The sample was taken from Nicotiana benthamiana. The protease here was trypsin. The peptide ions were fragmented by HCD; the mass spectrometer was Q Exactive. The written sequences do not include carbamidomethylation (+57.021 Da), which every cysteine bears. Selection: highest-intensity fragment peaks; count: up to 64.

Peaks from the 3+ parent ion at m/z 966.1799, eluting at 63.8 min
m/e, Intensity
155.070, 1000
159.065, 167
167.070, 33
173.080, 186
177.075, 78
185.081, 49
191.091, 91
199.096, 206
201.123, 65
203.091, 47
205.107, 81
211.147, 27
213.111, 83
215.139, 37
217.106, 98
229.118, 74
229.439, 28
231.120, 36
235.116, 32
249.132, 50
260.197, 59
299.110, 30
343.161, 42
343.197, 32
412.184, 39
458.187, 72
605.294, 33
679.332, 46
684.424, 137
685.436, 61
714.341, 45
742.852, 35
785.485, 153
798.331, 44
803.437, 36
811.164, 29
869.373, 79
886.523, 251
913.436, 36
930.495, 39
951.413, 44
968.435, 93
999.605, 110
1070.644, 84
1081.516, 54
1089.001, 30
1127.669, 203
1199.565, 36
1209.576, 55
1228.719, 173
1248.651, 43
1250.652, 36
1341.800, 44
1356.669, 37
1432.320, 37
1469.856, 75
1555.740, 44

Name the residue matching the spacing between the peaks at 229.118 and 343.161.
For a gap of 114.043, the match is asparagine (N), with residue mass 114.043.

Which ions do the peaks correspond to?
y2 at 260.20 | y6 at 684.42 | y7 at 785.49 | y8 at 886.52 | y9 at 999.61 | y10 at 1070.64 | y11 at 1127.67 | y12 at 1228.72 | y13 at 1341.80 | y15 at 1469.86 | b2 at 229.12 | b3 at 343.16 | b4 at 458.19 | b7 at 798.33 | b8 at 869.37 | b9 at 968.44 | b10 at 1081.52 | b12 at 1209.58 | b16 at 1555.74 | b9-NH3 at 951.41 | a2 at 201.12 | int(LT) at 215.14 | int(GALT) at 343.20 | int(PENA) at 412.18

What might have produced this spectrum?
DLNDPENAVIGAFAGALTGAITTPLDVIK
Match probability: 99%
Other possibilities: none